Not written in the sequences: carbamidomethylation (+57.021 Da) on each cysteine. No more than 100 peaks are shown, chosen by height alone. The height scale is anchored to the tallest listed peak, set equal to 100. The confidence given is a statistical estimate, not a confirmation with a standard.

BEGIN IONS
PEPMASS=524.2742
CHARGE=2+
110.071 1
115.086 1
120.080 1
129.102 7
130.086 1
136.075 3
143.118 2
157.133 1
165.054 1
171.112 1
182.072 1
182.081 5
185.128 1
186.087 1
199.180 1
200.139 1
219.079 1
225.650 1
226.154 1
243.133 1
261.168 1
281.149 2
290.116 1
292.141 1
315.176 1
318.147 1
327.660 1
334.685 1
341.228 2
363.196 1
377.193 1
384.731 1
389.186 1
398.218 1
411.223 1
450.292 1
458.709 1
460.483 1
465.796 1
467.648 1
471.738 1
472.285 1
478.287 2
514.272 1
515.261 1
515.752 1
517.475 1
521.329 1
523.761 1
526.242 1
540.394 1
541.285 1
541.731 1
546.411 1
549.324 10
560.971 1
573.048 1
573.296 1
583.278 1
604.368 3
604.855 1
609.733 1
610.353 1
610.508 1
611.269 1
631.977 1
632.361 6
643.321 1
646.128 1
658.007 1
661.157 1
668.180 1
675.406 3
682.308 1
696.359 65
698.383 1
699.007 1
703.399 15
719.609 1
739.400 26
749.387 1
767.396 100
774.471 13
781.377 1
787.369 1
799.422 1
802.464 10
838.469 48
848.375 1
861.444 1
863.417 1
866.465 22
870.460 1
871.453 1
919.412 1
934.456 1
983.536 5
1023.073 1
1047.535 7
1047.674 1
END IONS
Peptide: LARHAM(ox)AVY - near certain, 99%
Explained intensity: 84%
Backbone bonds with an ion: 8 of 8
Protein match: Pre-mRNA-splicing factor SYF1 (XAB2, Q9HCS7)
Measured neutral mass: 1046.534 Da
Order not fixed by the main ion series: none
Ions assigned: 110.071 -> Imm-H; 136.075 -> Imm-Y; 143.118 -> int. AV-CO; 157.133 -> a2; 171.112 -> int. AV; 182.081 -> y1; 185.128 -> b2; 219.079 -> int. AM(ox); 281.149 -> y2; 290.116 -> int. AM(ox)A; 318.147 -> int. M(ox)AV; 341.228 -> b3; 389.186 -> int. AM(ox)AV; 450.292 -> a4; 478.287 -> b4; 521.329 -> a5; 549.324 -> b5; 632.361 -> b6-CH4SO; 643.321 -> y6-CH4SO; 696.359 -> b6; 703.399 -> b7-CH4SO; 739.400 -> a7; 749.387 -> b7-H2O; 767.396 -> b7; 799.422 -> y7-CH4SO; 802.464 -> b8-CH4SO; 838.469 -> a8; 863.417 -> y7; 866.465 -> b8; 870.460 -> y8-CH4SO; 934.456 -> y8; 1047.535 -> p

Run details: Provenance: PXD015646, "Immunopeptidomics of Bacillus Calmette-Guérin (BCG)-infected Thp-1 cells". Sample conditions: organism: Homo sapiens infected with Mycobacterium bovis BCG; strain: THP-1; material: macrophage-like cells (PMA-differentiated); treatment: infection with BCG-GFP; extract: HLA class I-bound peptides (W6/32 immunoprecipitation); fraction: pooled even HPLC fractions. These peptides were analyzed without prior protease digestion. For these measurements the instrument was Orbitrap Fusion Lumos.